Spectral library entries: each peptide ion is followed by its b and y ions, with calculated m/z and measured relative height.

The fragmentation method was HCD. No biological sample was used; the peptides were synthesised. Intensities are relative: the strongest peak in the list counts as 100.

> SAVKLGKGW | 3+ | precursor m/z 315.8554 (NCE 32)
159.076 31 b2
205.097 25 y1
258.145 6 b3
262.119 29 y2
344.711 25 y6(2+)
390.214 59 y3
447.235 91 y4
560.319 100 y5
688.414 57 y6

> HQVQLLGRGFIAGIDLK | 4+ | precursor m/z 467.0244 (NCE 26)
147.113 9 y1
244.658 1 y4(2+)
247.130 13 b4(2+)
260.197 28 y2
266.125 16 b2
273.168 3 y5(2+)
303.672 4 b5(2+)
308.687 8 y6(2+)
360.214 1 b6(2+)
365.193 16 b3
375.224 16 y3
466.775 4 b8(2+)
488.308 8 y4
493.252 39 b4
495.286 8 b9(2+)
545.324 61 y10(2+)
545.329 61 y5
568.820 100 b10(2+)
573.835 50 y11(2+)
606.336 24 b5
616.366 46 y6
625.362 52 b11(2+)
630.377 57 y12(2+)
660.880 5 b12(2+)
686.919 37 y13(2+)
689.391 9 b13(2+)
729.451 1 y7
1136.632 1 b10

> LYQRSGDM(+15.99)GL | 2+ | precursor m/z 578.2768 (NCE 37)
132.102 22 y1
189.123 24 y2
277.155 9 b2
336.159 4 y3
405.213 3 b3
410.701 6 b7(2+)
561.314 10 b4
648.346 3 b5
705.368 6 b6
751.340 12 y7
820.395 100 b7
879.399 35 y8
967.430 9 b8
1024.452 9 b9
1042.462 21 y9

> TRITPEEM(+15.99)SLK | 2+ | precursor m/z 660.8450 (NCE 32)
147.113 100 y1
258.156 26 b2
260.197 49 y2
285.174 1 b5(2+)
347.229 39 y3
349.695 5 b6(2+)
371.240 10 b3
414.217 26 b7(2+)
425.205 2 y7(2+)
472.288 84 b4
475.729 1 y8(2+)
487.734 27 b8(2+)
494.264 19 y4
531.250 14 b9(2+)
569.341 2 b5
587.792 1 b10(2+)
610.321 2 y10(2+)
623.307 16 y5
698.383 61 b6
752.349 2 y6
827.426 81 b7
849.402 28 y7
950.450 10 y8
974.461 16 b8
1061.493 41 b9
1063.534 12 y9
1174.577 27 b10

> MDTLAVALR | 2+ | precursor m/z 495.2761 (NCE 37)
175.119 31 y1
229.658 1 y4(2+)
247.075 50 b2
288.203 6 y2
321.719 1 y6(2+)
348.122 23 b3
359.240 21 y3
458.309 39 y4
461.206 1 b4
529.346 100 y5
532.244 1 b5
642.430 30 y6
743.477 36 y7
858.504 25 y8